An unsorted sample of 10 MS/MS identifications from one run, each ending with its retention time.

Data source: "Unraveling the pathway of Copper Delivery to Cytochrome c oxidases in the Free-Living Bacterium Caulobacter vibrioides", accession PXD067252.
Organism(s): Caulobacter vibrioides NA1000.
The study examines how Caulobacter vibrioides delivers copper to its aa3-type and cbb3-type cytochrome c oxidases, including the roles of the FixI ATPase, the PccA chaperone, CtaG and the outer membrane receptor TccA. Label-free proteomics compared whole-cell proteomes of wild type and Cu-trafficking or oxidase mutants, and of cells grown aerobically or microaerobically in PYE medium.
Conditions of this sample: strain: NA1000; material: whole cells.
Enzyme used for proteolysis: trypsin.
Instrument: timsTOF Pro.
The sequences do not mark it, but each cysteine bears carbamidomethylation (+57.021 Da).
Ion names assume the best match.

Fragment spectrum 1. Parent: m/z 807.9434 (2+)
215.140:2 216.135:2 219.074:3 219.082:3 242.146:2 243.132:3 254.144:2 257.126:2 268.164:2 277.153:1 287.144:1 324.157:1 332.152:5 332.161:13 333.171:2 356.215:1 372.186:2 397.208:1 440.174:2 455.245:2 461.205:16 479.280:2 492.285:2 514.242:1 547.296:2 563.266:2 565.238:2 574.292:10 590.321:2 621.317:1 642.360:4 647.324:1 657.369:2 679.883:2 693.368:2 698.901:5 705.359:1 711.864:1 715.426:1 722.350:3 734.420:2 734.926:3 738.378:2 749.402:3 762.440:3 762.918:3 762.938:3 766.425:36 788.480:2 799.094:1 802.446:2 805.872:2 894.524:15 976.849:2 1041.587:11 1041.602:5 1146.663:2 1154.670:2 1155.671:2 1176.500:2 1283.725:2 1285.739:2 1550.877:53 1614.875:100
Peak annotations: 766.425: y6 | 894.524: y7 +K | 1041.587: y8 +F | 1154.670: y9 +L | 1283.725: y10 +E | 642.360: y10²⁺ | 698.901: y11²⁺ +L | 734.420: y12²⁺ +A | 219.082: b2 +M[Oxidation]A | 332.161: b3 +L | 461.205: b4 +E | 574.292: b5 +L | 547.296: b9²⁺ | 749.402: y6-NH3 | 268.164: b3-CH4SO | 397.208: b4-CH4SO | 1614.875: prec | 356.215: internal LEL | 734.926: y12²⁺ isotope | 1155.671: y9 isotope
Peptide candidates:
  M[Oxidation]ALELFKPFIYAR (confidence 0.99)
RT: 42.6 min

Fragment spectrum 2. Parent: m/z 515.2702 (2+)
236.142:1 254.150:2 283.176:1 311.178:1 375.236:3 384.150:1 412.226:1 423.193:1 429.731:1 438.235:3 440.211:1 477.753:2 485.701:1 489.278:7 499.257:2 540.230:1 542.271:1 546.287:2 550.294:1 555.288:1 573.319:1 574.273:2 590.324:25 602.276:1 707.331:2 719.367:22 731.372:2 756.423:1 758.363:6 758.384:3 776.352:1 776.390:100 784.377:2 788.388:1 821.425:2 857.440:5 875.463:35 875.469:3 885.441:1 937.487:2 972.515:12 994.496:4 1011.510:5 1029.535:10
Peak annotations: 375.236: y3 +SLR | 489.278: y4 +N | 590.324: y5 +T | 719.367: y6 +E | 776.390: y7 +G | 875.463: y8 +V | 438.235: y8²⁺ | 972.515: y9 +P | 254.150: b3 +GPV | 440.211: b5 +GE | 758.384: y7-H2O | 857.440: y8-H2O | 477.753: y9-H2O²⁺ | 236.142: b3-H2O | 1029.535: prec
Peptide candidates:
  GPVGETNSLR (confidence 0.99)
RT: 19.1 min

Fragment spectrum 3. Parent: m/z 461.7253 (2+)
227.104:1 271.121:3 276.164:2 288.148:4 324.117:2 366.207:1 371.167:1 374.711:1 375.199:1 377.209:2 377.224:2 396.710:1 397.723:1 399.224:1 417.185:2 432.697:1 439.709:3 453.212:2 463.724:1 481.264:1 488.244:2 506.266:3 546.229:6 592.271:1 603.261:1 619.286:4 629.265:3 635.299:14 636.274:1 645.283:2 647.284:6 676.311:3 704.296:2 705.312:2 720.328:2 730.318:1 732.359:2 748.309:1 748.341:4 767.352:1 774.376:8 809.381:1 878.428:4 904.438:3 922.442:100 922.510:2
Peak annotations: 276.164: y2 +TR | 377.209: y3 +T | 506.266: y4 +E | 635.299: y5 +E | 288.148: b2 +MR | 417.185: b3 +E | 546.229: b4 +E | 647.284: b5 +T | 748.341: b6 +T | 488.244: y4-H2O | 774.376: y6-NH3 | 271.121: b2-NH3 | 629.265: b5-H2O | 730.318: b6-H2O | 619.286: a5 | 720.328: a6 | 453.212: prec-NH3²⁺ | 922.442: prec
Peptide candidates:
  MREETTR (confidence 0.99)
RT: 6.0 min

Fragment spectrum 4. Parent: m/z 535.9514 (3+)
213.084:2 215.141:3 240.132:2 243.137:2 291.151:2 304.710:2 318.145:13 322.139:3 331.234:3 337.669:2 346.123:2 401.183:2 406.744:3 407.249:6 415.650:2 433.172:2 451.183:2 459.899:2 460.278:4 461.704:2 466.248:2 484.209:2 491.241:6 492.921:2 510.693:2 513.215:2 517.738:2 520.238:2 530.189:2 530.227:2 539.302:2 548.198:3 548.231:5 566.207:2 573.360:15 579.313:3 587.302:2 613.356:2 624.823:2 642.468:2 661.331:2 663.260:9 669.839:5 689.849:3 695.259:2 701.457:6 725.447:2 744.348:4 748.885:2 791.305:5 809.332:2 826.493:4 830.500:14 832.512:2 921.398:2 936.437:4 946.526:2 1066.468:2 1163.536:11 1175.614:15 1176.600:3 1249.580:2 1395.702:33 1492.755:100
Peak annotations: 331.234: y3 +IAK | 460.278: y4 +E | 573.360: y5 +L | 701.457: y6 +K | 830.500: y7 +E | 1175.614: y10 +TED | 669.839: y11²⁺ +Y | 1395.702: y12 +G | 1492.755: y13 +P | 406.744: y7-H2O²⁺ | 579.313: y10-H2O²⁺ | 689.849: y12-NH3²⁺ | 318.145: internal PGY | 322.139: internal GYT | 346.123: internal TED | 451.183: internal GYTE | 663.260: internal PGYTED
Peptide candidates:
  IPGYTEDEKLEIAK (confidence 0.99)
RT: 30.0 min

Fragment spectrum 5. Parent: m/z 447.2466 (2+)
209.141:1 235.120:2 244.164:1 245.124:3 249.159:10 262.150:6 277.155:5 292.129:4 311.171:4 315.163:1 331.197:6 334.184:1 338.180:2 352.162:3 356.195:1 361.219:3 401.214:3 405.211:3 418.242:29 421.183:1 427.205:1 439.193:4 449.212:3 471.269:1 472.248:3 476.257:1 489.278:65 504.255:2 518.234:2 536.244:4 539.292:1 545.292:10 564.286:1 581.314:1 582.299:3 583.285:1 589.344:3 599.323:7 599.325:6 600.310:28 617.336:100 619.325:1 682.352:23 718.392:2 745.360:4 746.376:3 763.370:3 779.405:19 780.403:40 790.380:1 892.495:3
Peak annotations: 262.150: y2 +SR | 361.219: y3 +V | 418.242: y4 +G | 489.278: y5 +A | 617.336: y6 +Q | 780.403: y7 +Y | 277.155: b2 +LY | 405.211: b3 +Q | 476.257: b4 +A | 245.124: y2-NH3 | 401.214: y4-NH3 | 471.269: y5-H2O | 472.248: y5-NH3 | 599.325: y6-H2O | 600.310: y6-NH3 | 763.370: y7-NH3 | 249.159: a2 | 292.129: internal YQ | 356.195: internal QAGV
Peptide candidates:
  LYQAGVSR (confidence 0.99)
Further peaks fit a co-eluting peptide: IPHVDSPK (2+, m/z 446.75): 244.164: y2 | 331.197: y3 | 545.292: y5 | 682.352: y6 | 779.405: y7
RT: 17.8 min

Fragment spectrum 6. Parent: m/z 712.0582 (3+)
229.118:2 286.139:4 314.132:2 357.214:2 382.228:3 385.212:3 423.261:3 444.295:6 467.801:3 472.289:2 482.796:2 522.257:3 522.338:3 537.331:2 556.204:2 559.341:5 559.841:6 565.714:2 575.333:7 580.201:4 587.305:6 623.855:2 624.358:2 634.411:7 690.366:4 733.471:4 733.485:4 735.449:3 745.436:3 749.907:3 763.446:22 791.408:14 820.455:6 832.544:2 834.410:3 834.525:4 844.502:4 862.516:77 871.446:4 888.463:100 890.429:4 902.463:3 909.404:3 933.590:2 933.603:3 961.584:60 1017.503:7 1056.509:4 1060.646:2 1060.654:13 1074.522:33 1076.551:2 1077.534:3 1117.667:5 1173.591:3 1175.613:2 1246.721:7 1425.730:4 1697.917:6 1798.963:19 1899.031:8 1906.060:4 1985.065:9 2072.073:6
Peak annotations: 444.295: y4 | 575.333: y5 +M | 690.366: y6 +D | 791.408: y7 +T | 888.463: y8 +P | 1017.503: y9 +E | 1074.522: y10 +G | 1173.591: y11 +V | 587.305: y11²⁺ | 1906.060: y18 | 229.118: b2 +EV | 763.446: b7 | 382.228: b7²⁺ | 862.516: b8 +V | 961.584: b9 +V | 1060.654: b10 +V | 1117.667: b11 +G | 559.341: b11²⁺ | 1246.721: b12 +E | 623.855: b12²⁺ | 871.446: y8-NH3 | 1056.509: y10-H2O | 745.436: b7-H2O | 844.502: b8-H2O | 472.289: b9-H2O²⁺ | 735.449: a7 | 834.525: a8 | 933.590: a9 | 286.139: internal VGE | 559.841: b11²⁺ isotope | 624.358: b12²⁺ isotope
Peptide candidates:
  EVPRPALVVVGEPTDMVAVR (confidence 0.99)
Further peaks fit a co-eluting peptide: FSVTSLASYEVKPGLTAYAK (3+, m/z 711.38): 522.257: b5 | 820.455: y8 | 1697.917: y16 | 1798.963: y17 | 1985.065: y19
RT: 39.3 min

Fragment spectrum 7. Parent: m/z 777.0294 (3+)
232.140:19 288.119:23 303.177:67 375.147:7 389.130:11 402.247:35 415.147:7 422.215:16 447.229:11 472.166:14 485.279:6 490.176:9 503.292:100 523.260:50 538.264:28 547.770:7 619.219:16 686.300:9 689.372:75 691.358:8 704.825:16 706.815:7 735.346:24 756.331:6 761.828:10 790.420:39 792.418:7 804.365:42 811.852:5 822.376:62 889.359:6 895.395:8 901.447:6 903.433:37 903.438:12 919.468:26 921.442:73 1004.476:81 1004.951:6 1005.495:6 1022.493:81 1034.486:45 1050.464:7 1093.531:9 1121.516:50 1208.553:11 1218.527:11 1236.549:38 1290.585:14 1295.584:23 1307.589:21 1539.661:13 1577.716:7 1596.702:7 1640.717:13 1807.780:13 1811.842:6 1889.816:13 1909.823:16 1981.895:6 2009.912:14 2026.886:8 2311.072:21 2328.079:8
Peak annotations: 232.140: y2 +GR | 303.177: y3 +A | 402.247: y4 +V | 503.292: y5 +T | 689.372: y6 +W | 790.420: y7 +T | 919.468: y8 +E | 1034.486: y9 +D | 1121.516: y10 +S | 1236.549: y11 +D | 1307.589: y12 +A | 704.825: y13²⁺ +T | 422.215: b4 | 523.260: b5 +T | 735.346: b7 +PD | 822.376: b8 +S | 921.442: b9 +V | 1022.493: b10 +T | 1093.531: b11 +A | 1208.553: b12 +D | 1295.584: b13 +S | 1539.661: b15 +DE | 1640.717: b16 +T | 2026.886: b19 +WTV | 485.279: y5-H2O | 901.447: y8-H2O | 1218.527: y11-H2O | 1290.585: y12-NH3 | 1577.716: y15-NH3 | 895.395: y17-NH3²⁺ | 1889.816: y18-H2O | 804.365: b8-H2O | 903.433: b9-H2O | 1004.476: b10-H2O | 538.264: b11-H2O²⁺ | 761.828: b15-NH3²⁺ | 811.852: b16-H2O²⁺ | 1909.823: b18-H2O | 1004.951: b19-H2O²⁺ | 288.119: internal TAD | 389.130: internal ADSD
Peptide candidates:
  NAHVTPDSVTADSDETWTVAGR (confidence 0.99)
RT: 31.4 min

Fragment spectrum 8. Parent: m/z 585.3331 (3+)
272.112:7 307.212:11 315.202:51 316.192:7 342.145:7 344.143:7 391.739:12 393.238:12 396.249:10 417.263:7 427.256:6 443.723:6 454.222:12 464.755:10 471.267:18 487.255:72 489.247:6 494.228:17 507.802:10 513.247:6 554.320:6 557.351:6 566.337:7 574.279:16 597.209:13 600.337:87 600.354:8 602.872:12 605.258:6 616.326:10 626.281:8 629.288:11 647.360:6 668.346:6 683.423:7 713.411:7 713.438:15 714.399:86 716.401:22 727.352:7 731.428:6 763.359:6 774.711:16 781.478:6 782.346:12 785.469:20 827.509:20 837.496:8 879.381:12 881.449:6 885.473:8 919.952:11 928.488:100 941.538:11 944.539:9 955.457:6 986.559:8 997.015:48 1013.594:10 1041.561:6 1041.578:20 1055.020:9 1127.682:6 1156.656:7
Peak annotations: 315.202: y3 +PAK | 487.255: y5 +GD | 600.337: y6 +L | 713.411: y7 +L | 941.538: y9 +DL | 471.267: y9²⁺ | 417.263: b3 +FLR | 714.399: b6 +PAE | 928.488: b8 +VD | 464.755: b8²⁺ | 1041.578: b9 +L
Peptide candidates:
  FLRPAEVDLLLGDPAK (confidence 0.99)
RT: 41.1 min

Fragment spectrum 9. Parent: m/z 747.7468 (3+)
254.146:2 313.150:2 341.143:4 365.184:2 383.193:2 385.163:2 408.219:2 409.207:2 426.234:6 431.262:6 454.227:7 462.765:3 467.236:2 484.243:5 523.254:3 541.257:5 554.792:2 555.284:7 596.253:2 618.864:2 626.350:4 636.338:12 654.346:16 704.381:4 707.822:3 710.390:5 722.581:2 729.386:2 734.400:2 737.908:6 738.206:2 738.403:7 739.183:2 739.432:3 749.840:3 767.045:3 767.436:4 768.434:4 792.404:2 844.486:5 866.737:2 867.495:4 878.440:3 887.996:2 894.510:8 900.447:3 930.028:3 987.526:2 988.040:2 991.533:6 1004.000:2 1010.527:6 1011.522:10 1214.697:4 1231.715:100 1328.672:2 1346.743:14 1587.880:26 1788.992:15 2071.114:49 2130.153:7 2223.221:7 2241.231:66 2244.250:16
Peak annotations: 867.495: y9 | 462.765: y10²⁺ +G | 1231.715: y13 +PPL | 1346.743: y14 +D | 737.908: y15²⁺ +Q | 1587.880: y16 +I | 894.510: y18²⁺ +TV | 930.028: y19²⁺ +A | 987.526: y20²⁺ +D | 2071.114: y21 +P | 383.193: b4 | 454.227: b5 +A | 555.284: b6 +T | 654.346: b7 +V | 767.436: b8 +I | 1010.527: b10 +QD | 1214.697: y13-NH3 | 729.386: y15-NH3²⁺ | 365.184: b4-H2O | 636.338: b7-H2O | 426.234: a5 | 626.350: a7 | 739.432: a8 | 2241.231: prec | 341.143: internal QDP | 484.243: internal PDATV | 738.403: y15²⁺ isotope
Peptide candidates:
  LGPDATVIQDPPLGTGHAVLAAK (confidence 0.99)
RT: 37.3 min

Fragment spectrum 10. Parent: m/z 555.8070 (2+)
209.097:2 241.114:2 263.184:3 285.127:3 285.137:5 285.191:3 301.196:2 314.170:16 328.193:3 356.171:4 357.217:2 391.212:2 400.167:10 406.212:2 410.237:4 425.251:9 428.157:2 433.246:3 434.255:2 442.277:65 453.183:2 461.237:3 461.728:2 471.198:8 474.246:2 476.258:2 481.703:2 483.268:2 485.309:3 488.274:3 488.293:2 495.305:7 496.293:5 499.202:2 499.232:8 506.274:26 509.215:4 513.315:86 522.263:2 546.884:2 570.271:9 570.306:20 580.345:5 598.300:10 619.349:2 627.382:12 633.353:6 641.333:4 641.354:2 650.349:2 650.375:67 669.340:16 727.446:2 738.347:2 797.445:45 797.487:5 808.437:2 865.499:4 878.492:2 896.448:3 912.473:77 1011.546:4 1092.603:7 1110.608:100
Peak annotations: 442.277: y4 | 513.315: y5 +A | 650.375: y6 +H | 797.445: y7 +F | 912.473: y8 +D | 1011.546: y9 +V | 506.274: y9²⁺ | 314.170: b3 +VVD | 461.237: b4 +F | 598.300: b5 +H | 669.340: b6 +A | 425.251: y4-NH3 | 496.293: y5-NH3 | 633.353: y6-NH3 | 433.246: a4 | 570.306: a5 | 1110.608: prec | 285.137: internal FH | 356.171: internal FHA | 471.198: internal DFHA | 499.232: internal VDFH
Peptide candidates:
  VVDFHAPGLR (confidence 0.99)
RT: 30.5 min